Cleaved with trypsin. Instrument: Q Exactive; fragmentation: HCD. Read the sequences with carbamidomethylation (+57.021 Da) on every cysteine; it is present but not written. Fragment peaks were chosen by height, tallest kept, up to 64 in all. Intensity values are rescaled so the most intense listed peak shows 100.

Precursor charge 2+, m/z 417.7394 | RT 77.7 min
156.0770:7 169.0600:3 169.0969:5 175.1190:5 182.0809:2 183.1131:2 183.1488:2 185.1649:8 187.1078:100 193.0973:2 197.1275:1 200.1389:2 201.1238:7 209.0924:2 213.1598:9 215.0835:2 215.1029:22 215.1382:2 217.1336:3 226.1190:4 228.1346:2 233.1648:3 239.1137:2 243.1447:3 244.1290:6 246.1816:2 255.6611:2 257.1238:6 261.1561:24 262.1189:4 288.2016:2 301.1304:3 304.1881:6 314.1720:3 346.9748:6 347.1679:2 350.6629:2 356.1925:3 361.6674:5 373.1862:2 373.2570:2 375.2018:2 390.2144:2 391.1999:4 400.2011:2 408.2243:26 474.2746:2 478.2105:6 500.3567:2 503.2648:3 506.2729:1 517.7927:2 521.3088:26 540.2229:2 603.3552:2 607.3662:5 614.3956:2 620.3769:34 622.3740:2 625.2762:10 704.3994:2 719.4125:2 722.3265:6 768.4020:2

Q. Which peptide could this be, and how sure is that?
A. {"DVVLFNK": "high"}

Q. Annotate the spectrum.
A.
* 185.1649 = int(VL-CO)
* 187.1078 = a2
* 213.1598 = int(VL)
* 215.1029 = b2
* 243.1447 = y2-H2O
* 244.1290 = y2-NH3
* 261.1561 = y2
* 262.1189 = int(FN)
* 314.1720 = b3
* 375.2018 = int(LFN)
* 390.2144 = y3-H2O
* 391.1999 = y3-NH3
* 408.2243 = y3
* 474.2746 = int(VLFN)
* 521.3088 = y4
* 603.3552 = y5-NH3
* 620.3769 = y5

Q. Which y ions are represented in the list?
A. y2, y3, y4 and y5.